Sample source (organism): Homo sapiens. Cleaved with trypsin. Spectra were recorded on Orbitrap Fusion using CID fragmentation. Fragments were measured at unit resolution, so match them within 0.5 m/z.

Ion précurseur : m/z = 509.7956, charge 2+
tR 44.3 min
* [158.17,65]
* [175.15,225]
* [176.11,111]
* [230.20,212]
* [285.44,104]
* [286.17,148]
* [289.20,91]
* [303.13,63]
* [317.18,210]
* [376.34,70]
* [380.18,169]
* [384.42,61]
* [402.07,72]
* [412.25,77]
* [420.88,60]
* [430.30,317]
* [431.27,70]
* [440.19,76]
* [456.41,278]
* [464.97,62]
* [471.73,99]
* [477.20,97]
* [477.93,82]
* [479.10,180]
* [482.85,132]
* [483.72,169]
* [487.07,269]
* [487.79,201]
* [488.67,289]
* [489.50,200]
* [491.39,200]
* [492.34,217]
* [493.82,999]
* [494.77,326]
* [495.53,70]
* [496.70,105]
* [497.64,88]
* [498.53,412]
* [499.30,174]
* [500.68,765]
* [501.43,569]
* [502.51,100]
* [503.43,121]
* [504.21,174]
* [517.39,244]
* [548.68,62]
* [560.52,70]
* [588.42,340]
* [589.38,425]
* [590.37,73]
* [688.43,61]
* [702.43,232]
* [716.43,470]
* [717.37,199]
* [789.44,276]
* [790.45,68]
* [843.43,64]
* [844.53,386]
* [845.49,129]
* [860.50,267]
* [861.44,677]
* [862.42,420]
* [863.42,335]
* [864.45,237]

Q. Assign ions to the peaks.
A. y1-NH3 158.17 | y1 175.15 | y2-NH3 or y5-H2O++ 286.17 | a1 289.20 | y2 303.13 | b1 317.18 | b2-H2O 412.25 | b2 430.30 | y3 431.27 | parent-H2O++ 500.68 | b3 517.39 | b4 588.42 | y5 589.38 | y5 iso1 590.37 | a5 688.43 | y6 702.43 | b5 716.43 | b5 iso1 717.37 | b6 844.53 | b6 iso1 845.49

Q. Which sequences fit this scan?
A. [+229.1629]-SISAQQR 99%